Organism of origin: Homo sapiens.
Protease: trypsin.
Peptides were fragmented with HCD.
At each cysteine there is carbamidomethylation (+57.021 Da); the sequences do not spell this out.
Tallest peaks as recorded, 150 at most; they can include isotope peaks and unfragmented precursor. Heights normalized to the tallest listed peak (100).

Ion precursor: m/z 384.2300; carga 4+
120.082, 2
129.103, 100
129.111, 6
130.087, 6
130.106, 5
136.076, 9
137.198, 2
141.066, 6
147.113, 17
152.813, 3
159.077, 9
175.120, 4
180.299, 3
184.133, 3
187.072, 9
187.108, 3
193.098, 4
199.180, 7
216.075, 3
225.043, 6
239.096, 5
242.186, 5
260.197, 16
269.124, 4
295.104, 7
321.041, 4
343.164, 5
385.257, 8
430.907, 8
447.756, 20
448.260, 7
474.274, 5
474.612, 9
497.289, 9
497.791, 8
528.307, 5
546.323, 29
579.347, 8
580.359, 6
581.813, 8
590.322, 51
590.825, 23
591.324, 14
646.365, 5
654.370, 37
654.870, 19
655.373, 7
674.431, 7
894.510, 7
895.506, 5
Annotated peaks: 147.113 = y1; 260.197 = y2; 546.323 = y5; 894.510 = y8; 447.756 = y8^2; 497.289 = y9^2; 590.322 = y11^2; 654.370 = y12^2; 474.274 = y13^3; 129.103 = y1-H2O; 130.087 = y1-NH3; 242.186 = y2-H2O; 528.307 = y5-H2O; 581.813 = y11-NH3^2; 199.180 = a2; 141.066 = internal GT-H2O; 159.077 = internal GT; 187.072 = internal AD; 343.164 = internal ADVG; 136.076 = imm. Y; 130.106 = y1-H2O isotope; 448.260 = y8^2 isotope; 497.791 = y9^2 isotope; 590.825 = y11^2 isotope; 591.324 = y11^2 2nd isotope; 654.870 = y12^2 isotope; 655.373 = y12^2 2nd isotope; 895.506 = y8 isotope
Putative IDs:
1. IIKADVGYKGTQLK | near certain, 99%
Modified residues: none | Theoretical neutral mass: 1532.8926 Da | Bonds covered: 8 of 13 | From protein: Glycosaminoglycan xylosylkinase (FAM20B, O75063) | Residues: 96-109